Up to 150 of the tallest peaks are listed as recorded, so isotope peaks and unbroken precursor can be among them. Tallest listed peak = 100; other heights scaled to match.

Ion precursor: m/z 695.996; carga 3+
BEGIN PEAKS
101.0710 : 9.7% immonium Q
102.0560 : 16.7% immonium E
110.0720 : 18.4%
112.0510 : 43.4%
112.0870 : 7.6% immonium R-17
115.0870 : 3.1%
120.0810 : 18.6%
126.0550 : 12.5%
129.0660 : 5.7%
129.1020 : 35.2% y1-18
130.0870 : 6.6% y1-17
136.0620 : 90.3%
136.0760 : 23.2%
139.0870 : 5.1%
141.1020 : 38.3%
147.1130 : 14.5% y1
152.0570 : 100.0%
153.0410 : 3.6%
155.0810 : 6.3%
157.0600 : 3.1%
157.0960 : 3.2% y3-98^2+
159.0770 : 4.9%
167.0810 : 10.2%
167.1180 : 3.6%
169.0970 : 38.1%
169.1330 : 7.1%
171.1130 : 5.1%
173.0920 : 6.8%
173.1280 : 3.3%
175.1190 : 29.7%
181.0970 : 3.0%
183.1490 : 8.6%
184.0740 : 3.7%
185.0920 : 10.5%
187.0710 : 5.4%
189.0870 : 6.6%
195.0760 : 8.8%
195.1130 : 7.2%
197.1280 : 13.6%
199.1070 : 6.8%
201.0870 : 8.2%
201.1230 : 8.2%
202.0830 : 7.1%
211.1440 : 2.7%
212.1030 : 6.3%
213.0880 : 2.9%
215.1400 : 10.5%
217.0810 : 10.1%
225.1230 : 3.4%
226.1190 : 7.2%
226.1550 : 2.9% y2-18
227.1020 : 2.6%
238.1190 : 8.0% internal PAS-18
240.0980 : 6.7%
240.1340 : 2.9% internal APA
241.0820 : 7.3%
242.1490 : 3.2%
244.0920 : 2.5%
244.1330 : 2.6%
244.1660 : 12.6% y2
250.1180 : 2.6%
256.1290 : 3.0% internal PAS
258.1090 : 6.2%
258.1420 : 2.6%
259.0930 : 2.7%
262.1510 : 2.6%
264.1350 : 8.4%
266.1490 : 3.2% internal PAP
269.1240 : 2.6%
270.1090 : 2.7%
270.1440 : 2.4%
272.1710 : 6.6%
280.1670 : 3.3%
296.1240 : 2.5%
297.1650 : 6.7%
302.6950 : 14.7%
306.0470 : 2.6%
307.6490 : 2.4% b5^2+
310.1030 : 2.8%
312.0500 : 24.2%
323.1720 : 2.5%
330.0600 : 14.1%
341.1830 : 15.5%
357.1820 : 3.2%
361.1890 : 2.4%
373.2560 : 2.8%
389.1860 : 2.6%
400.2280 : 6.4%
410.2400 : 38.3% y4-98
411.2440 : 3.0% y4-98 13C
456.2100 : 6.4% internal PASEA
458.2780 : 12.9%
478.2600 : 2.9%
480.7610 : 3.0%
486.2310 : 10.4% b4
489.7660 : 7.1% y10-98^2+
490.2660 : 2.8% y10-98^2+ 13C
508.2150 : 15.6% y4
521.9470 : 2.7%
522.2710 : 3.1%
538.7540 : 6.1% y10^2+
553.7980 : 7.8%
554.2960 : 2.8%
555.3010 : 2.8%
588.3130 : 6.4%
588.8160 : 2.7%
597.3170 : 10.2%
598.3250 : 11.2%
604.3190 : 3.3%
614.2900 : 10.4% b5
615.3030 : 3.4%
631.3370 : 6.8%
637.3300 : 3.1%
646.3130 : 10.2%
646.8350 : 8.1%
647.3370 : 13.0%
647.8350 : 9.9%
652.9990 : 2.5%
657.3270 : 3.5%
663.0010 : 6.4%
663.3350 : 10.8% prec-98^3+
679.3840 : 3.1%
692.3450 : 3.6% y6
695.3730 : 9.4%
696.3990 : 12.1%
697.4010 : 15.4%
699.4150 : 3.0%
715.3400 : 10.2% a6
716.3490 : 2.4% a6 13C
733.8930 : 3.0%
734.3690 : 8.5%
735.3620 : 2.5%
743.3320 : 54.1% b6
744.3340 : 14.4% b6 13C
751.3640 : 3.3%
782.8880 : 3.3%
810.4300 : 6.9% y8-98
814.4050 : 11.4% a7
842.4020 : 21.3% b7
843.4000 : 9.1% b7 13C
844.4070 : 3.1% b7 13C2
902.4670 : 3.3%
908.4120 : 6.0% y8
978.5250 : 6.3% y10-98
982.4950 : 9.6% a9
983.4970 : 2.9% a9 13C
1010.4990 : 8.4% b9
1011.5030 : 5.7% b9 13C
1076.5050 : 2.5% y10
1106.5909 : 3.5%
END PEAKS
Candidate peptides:
  RAEEQEVPAPASEAIPS(ph)PK	99%
Modifications: phosphorylation on S17; Formula: C86H141N24O34P; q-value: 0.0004; Source protein: Histone-lysine N-methyltransferase, H3 lysine-36 specific (set-2, Q7RZU4); Position in protein: 818-836; Organism: Neurospora crassa; Order taken from the database: R1-E4, P8-A9, P10-A11, S12-E13, A14-I15, P16-S17

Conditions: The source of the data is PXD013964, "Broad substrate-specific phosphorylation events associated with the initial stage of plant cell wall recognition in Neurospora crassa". The biological material was derived from Neurospora crassa. Experimental condition: strain: FGSC 2489; genotype: wild type; medium: Vogel's salts, pre-grown on 2% sucrose; treatment: glucomannodextrins; dose: 2 mM; time: 2 minute; extract: IMAC phosphopeptide enrichment. Peptides were generated by digestion with trypsin. Spectra were acquired on Q Exactive.